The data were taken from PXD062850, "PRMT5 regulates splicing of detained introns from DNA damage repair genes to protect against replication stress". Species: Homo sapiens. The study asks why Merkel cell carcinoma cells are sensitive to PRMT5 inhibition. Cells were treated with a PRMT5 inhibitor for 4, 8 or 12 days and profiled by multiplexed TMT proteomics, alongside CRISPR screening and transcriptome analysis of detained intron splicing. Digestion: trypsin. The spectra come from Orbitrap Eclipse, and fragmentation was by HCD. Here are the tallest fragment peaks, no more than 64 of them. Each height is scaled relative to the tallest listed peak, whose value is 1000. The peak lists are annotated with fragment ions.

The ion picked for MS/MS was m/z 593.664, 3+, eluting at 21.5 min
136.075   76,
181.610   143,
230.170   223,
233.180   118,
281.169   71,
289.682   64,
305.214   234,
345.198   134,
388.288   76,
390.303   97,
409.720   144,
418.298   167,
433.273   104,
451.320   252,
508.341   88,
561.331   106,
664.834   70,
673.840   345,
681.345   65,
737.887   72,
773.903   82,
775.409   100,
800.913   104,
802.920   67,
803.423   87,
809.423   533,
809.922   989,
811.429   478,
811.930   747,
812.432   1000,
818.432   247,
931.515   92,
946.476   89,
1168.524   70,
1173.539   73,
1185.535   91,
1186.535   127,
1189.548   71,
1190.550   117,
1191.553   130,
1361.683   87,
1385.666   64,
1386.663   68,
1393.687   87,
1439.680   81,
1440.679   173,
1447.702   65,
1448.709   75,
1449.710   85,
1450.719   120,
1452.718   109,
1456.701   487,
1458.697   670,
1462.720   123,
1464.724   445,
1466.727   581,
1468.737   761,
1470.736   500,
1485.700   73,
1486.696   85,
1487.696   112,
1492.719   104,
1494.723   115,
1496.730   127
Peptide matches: unassigned
Precursor neutral mass: 1777.970 Da